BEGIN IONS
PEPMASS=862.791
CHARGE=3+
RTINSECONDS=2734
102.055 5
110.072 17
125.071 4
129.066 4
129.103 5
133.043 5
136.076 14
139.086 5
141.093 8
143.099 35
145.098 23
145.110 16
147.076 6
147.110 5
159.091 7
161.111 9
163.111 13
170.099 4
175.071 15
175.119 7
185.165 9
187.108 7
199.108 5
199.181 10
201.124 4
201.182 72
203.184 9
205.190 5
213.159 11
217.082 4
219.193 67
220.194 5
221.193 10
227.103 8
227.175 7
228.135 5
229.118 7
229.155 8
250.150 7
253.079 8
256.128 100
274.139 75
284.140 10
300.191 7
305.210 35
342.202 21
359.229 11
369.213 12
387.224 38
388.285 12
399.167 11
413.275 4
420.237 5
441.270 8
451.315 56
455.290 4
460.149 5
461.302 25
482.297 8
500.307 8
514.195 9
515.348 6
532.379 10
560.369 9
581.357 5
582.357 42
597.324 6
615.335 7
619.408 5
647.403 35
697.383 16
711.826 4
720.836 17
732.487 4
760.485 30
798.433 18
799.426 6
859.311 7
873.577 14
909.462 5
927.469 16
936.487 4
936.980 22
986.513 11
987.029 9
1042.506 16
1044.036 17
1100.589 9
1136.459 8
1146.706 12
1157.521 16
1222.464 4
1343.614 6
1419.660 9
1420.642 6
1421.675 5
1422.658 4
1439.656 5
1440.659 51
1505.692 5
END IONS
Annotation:
* 451.315 = y1
* 582.357 = y2
* 697.383 = y3
* 798.433 = y4
* 927.469 = y5
* 1042.506 = y6
* 1157.521 = y7
* 1343.614 = y8
* 1440.659 = y9
* 720.836 = y9²⁺
* 936.980 = y10²⁺
* 986.513 = y11²⁺
* 1044.036 = y12²⁺
* 1100.589 = y13²⁺
* 175.071 = b2
* 274.139 = b3
* 387.224 = b4
* 500.307 = b5
* 615.335 = b6
* 1146.706 = b8
* 909.462 = y5-H2O
* 1422.658 = y9-H2O
* 711.826 = y9-H2O²⁺
* 256.128 = b3-H2O
* 369.213 = b4-H2O
* 482.297 = b5-H2O
* 597.324 = b6-H2O
* 936.487 = b14-H2O²⁺
* 147.076 = a2
* 359.229 = a4
* 185.165 = internal VL-CO
* 187.108 = internal SV
* 199.181 = internal LL-CO
* 201.124 = internal LD-CO
* 213.159 = internal VL
* 217.082 = internal TD
* 227.175 = internal LL
* 229.118 = internal LD
* 284.140 = internal PW
* 300.191 = internal SVL
* 342.202 = internal LLD
* 399.167 = internal PWD
* 413.275 = internal SVLL
* 441.270 = internal VLLD
* 514.195 = internal PWDD
* 532.379 = internal VK(itraq8)
* 647.403 = internal DVK(itraq8)
* 760.485 = internal LDVK(itraq8)
* 102.055 = imm(E)
* 159.091 = imm(W)
* 305.210 = intact tag
Match: SSVLLDVK(itraq8)PWDDETDMK(itraq8)
P(correct): 99%
Could also be: none close
Chemical formula: C100[13C]14H184N26[15N]2O37S; Monoisotopic mass: 2585.3508 Da; Explained intensity: 62%; Bonds covered: 15 of 16; Protein match: Elongation factor 1-delta protein (C7M84_015318, A0A3R7LWV0); Taxon: Penaeus vannamei; Measured neutral mass: 2585.351 Da

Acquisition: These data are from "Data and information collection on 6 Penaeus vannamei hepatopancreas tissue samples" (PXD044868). The sample derives from Penaeus vannamei. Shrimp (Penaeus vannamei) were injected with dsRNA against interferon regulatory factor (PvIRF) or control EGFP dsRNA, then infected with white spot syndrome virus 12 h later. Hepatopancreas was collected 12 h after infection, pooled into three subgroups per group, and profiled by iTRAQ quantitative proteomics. Sample conditions: material: hepatopancreas; treatment: white spot syndrome virus infection; time: 12 h post infection. The proteins were cleaved with trypsin. The measurements were made on Q Exactive HF.